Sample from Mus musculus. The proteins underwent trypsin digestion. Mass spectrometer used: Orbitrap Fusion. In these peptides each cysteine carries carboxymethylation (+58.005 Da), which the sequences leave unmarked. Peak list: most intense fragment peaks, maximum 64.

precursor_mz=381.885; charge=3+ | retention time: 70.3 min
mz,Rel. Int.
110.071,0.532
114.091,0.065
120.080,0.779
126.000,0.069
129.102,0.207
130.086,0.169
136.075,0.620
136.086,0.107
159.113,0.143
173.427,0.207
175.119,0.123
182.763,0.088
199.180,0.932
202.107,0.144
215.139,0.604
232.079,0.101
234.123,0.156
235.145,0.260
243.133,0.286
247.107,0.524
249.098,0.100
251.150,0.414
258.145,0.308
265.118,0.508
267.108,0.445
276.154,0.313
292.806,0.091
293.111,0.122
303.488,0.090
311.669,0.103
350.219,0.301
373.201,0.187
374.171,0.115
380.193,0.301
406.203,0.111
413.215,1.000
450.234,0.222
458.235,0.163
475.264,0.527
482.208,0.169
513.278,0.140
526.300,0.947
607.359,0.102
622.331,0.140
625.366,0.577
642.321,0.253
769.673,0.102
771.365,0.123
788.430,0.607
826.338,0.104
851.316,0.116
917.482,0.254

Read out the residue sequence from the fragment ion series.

For precursor m/z 381.885 and charge 3+: neutral mass 1142.633 Da.

Starting from water plus a proton (19.018), the y series reads from the C-terminus:
y2 276.154: +257.136 = a gap that may be A + W, or E + K, or R + T (this step gives no order)
y3 413.215: +137.061 = H
y4 526.300: +113.085 = L/I
y5 625.366: +99.066 = V
y6 788.430: +163.064 = Y
y7 917.482: +129.052 = E
Mass difference, last y ion to MH+: 226.16 = a mass that would fit L/I + L/I

Result: <gap 226.16>EYVLH<gap 257.136>, incomplete where a mass is shown. L is written for L/I.

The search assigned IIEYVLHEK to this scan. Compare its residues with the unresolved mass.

- II: calculated 226.168, observed 226.16
- EK: calculated 257.138, observed 257.136
The whole peptide comes to 1142.634 Da, against 1142.633 measured.

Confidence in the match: very strong
Ions assigned: {"276.154": "y2 +EK", "413.215": "y3 +H", "526.300": "y4 +L", "625.366": "y5 +V", "788.430": "y6 +Y", "917.482": "y7 +E", "129.102": "y1-H2O", "130.086": "y1-NH3", "258.145": "y2-H2O", "607.359": "y5-H2O", "450.234": "y7-H2O(2+)", "199.180": "a2", "215.139": "internal-IE-CO", "243.133": "internal-IE", "249.098": "internal-HE-H2O", "251.150": "internal-LH", "267.108": "internal-HE", "350.219": "internal-VLH", "380.193": "internal-LHE", "110.071": "H immonium", "136.075": "Y immonium"}